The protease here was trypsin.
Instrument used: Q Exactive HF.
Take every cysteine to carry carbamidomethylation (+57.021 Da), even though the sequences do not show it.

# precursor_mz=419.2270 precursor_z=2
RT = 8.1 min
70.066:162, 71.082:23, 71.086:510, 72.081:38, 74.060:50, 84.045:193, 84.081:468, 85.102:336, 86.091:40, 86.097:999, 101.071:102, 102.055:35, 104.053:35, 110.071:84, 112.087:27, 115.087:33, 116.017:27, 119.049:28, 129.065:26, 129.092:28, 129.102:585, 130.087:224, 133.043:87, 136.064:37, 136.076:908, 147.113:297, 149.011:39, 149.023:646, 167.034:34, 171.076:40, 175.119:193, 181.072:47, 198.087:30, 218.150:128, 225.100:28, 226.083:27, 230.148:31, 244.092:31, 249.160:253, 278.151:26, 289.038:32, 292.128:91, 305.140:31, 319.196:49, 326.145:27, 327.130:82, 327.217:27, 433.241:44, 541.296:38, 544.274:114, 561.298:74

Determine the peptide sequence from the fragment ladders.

Precursor m/z 419.2270, charge 2+, neutral mass 836.439 Da.

Here is the y series, read from the C-terminus and starting from water plus a proton (19.018):
y1 147.113: +128.095 = K
y2 218.150: +71.037 = A
y3 319.196: +101.046 = T
y4 433.241: +114.045 = N
y5 561.298: +128.057 = Q
Taking the last y ion from MH+ leaves 276.15 = a gap that could be L/I + Y

The steps fix (276.15 Da)QNTAK, where a mass stands for residues that they leave open.

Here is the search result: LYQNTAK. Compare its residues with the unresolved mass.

LY weighs 276.147, for the gap of 276.15.
The whole peptide comes to 836.439 Da, against 836.439 measured.

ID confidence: 0.98
Ion assignments: 74.060 [imm. T] | 84.045 [imm. Q-NH3] | 84.081 [imm. K-NH3] | 86.097 [imm. L/I] | 101.071 [imm. Q] | 129.102 [y1-H2O] | 130.087 [y1-NH3] | 136.076 [imm. Y] | 147.113 [y1] | 218.150 [y2] | 249.160 [a2] | 292.128 [int YQ] | 319.196 [y3] | 433.241 [y4] | 544.274 [y5-NH3] | 561.298 [y5]